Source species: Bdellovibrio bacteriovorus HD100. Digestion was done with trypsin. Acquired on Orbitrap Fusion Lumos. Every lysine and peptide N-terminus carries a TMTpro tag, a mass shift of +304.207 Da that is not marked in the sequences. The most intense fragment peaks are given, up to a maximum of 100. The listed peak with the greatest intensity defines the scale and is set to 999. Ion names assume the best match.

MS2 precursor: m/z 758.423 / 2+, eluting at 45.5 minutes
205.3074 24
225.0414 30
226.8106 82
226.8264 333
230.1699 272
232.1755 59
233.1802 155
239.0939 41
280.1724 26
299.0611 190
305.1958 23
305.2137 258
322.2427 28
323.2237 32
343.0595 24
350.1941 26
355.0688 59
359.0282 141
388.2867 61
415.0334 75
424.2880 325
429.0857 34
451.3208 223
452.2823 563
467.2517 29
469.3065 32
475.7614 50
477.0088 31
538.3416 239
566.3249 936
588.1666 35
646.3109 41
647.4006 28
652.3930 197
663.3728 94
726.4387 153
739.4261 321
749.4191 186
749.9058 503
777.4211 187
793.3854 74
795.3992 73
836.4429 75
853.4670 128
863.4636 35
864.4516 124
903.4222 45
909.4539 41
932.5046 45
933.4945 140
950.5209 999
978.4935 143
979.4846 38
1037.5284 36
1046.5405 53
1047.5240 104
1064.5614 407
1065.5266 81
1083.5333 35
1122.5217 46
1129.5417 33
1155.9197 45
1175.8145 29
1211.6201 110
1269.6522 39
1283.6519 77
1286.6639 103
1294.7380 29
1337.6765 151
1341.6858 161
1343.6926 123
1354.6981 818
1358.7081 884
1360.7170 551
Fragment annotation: y1 +K at 451.32 | y3 +NS at 652.39 | y4 +S at 739.43 | y5 +N at 853.47 | y6 +P at 950.52 | y6^2 at 475.76 | y7 +N at 1064.56 | b1 +F at 452.28 | b2 +N at 566.32 | b3 +P at 663.37 | b4 +N at 777.42 | b5 +S at 864.45 | b6 +N at 978.49 | b7 +S at 1065.53 | y5-NH3 at 836.44 | y6-H2O at 932.50 | y6-NH3 at 933.49 | y6-NH3^2 at 467.25 | b7-H2O at 1047.52 | a1 at 424.29 | a7 at 1037.53 | precursor-H2O^2 at 749.42 | precursor-NH3^2 at 749.91 | tag ion at 305.21
Best hit: FNPNSNSK
Estimated confidence: 99%
Modifications: only the fixed ones
Elemental formula: C54[13C]14H108N14[15N]4O20
Theoretical neutral mass: 1514.8338 Da
Taxon: Bdellovibrio bacteriovorus
Measured neutral mass: 1514.831 Da